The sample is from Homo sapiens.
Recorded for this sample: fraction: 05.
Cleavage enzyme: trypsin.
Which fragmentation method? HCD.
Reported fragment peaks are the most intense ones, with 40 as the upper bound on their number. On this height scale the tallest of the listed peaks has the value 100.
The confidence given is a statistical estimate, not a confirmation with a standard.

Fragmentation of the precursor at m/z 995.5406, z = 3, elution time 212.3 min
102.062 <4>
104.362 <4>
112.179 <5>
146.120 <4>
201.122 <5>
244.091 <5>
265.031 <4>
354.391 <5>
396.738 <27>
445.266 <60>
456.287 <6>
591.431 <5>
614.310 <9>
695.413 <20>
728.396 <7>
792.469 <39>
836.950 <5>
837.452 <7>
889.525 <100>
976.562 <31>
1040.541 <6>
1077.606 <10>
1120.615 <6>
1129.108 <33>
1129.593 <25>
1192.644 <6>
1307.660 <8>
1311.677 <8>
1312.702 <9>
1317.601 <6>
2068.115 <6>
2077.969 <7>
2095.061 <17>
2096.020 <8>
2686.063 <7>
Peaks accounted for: 456.287 -> y4; 695.413 -> y7; 792.469 -> y8; 396.738 -> y8 2+; 889.525 -> y9; 445.266 -> y9 2+; 976.562 -> y10; 836.950 -> y17 2+; 1129.108 -> y22 2+; 201.122 -> b2; 614.310 -> b6; 1077.606 -> b10; 2095.061 -> b20; 1120.615 -> y22-NH3 2+; 244.091 -> int NE; 837.452 -> y17 2+ 13C
Candidates, best first:
- LSGINEIPRPFSPPVTSNTSPPPAAPLAR at M+1 (90%)
Modifications: none
Elemental formula: C134H215N37O40
Calculated mass: 2982.5927 Da
Protein match: F-BAR domain only protein 2 (FCHO2, Q0JRZ9)
Residues: 477-505
Taxon: Homo sapiens